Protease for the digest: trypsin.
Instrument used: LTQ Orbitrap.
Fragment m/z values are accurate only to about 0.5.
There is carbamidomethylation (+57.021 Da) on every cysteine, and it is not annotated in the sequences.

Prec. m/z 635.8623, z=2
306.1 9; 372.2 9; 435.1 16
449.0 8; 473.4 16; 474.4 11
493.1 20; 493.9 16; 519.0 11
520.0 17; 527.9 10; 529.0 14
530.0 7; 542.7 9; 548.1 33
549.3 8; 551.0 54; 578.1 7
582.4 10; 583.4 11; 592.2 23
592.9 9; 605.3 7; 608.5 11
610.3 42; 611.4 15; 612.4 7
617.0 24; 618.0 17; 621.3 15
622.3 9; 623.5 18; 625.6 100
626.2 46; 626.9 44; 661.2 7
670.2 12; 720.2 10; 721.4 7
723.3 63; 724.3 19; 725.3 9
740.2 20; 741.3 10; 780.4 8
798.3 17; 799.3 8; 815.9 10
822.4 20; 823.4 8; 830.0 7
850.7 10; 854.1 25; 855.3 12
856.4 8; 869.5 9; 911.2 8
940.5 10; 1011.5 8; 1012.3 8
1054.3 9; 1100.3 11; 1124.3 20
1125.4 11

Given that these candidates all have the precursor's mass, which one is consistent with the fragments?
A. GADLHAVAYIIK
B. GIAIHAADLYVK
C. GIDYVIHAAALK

Choice C (GIDYVIHAAALK). Matched b and y ions by option: 3 for A, 3 for B and 17 for C.

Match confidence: high, 99%
Annotated peaks: y5 = 473.4; y6 = 610.3; y7 = 723.3; y8 = 822.4; y9(2+) = 493.1; y10(2+) = 551.0; b4 = 449.0; b5 = 548.1; b6 = 661.2; b7 = 798.3; b8 = 869.5; b9 = 940.5; b10 = 1011.5; b11 = 1124.3; parent-18(2+) = 626.9; b5+i = 549.3; y6+i = 611.4; y7+i = 724.3; b7+i = 799.3; y8+i = 823.4; b11+i = 1125.4